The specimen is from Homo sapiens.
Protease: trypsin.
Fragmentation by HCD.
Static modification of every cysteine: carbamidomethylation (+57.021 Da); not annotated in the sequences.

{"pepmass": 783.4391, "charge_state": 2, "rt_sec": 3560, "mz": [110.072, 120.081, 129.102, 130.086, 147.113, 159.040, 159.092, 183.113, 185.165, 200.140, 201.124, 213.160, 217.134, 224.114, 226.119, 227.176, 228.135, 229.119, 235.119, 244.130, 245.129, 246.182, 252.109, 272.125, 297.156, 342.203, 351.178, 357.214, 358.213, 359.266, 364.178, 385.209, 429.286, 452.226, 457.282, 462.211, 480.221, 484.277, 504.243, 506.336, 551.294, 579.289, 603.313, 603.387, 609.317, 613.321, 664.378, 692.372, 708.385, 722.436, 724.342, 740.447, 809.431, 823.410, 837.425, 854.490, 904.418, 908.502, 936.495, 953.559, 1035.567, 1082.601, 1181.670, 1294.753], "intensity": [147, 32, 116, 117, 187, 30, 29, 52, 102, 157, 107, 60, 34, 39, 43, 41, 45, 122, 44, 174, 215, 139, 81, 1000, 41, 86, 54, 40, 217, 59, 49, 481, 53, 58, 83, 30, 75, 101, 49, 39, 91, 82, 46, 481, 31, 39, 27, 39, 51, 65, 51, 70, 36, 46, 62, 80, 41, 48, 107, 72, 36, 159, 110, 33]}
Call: [+43.0058]-DILVEVNHPFIVK
Conf.: almost certain
PTMs: carbamylation on the N-terminus | Precursor error: +1.5 ppm | Intensity explained: 78%
Fragment ions: 110.072 immonium H, 120.081 immonium F, 129.102 y1-18, 130.086 y1-17, 147.113 y1, 159.040 b1, 185.165 internal-LV-28, 201.124 internal-VE-28, 213.160 internal-LV, 217.134 internal-PF-28, 224.114 internal-NH-28, 227.176 internal-IL, 229.119 internal-VE, 235.119 internal-HP, 244.130 a2, 245.129 internal-PF, 246.182 y2, 252.109 internal-NH, 272.125 b2, 342.203 internal-LVE, 351.178 internal-VNH, 357.214 a3, 358.213 internal-PFI, 359.266 y3, 385.209 b3, 457.282 internal-PFIV, 480.221 internal-EVNH, 484.277 b4, 506.336 y4, 603.387 y5, 613.321 b5, 740.447 y6, 854.490 y7, 953.559 y8, 1082.601 y9, 1181.670 y10, 1294.753 y11